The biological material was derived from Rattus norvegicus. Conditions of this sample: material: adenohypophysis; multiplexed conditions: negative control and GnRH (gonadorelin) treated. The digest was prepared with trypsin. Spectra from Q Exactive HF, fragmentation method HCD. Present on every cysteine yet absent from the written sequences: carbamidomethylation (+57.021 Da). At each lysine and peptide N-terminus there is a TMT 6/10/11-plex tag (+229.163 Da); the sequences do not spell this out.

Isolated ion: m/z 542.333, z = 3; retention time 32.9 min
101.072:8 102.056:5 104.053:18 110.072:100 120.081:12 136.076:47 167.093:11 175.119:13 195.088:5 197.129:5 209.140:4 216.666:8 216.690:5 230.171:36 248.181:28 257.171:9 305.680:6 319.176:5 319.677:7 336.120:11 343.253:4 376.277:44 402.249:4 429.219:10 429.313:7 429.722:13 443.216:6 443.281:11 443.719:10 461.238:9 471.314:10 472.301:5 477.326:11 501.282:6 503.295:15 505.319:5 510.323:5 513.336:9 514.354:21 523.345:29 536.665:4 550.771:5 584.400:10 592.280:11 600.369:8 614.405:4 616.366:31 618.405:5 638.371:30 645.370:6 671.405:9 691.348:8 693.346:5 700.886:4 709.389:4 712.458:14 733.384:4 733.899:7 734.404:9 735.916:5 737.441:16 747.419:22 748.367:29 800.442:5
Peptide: ILNVREASHK
Match probability: 90%
Lower-ranked matches: none
Mods: only the fixed ones
Molecular formula: C66[13C]8H127N19[15N]2O19
Theoretical neutral mass: 1623.9826 Da
Cleavages seen: 6 of 9
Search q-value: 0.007
Neutral mass: 1623.977 Da
Labelled peaks: 110.072 (immonium H); 376.277 (y1); 230.171 (intact tag); 616.366 (b9-H2O^2); 671.405 (y4); 513.336 (y2); 257.171 (y2^2); 600.369 (y3); 800.442 (y5); 102.056 (immonium E); 536.665 (prec-NH3^3); 343.253 (b1)
Likely also present: ACMVGHVDFK [z=3] - 461.238 (b2); 523.345 (y2); 592.280 (b3); 638.371 (y3); 691.348 (b4); 737.441 (y4); 748.367 (b5)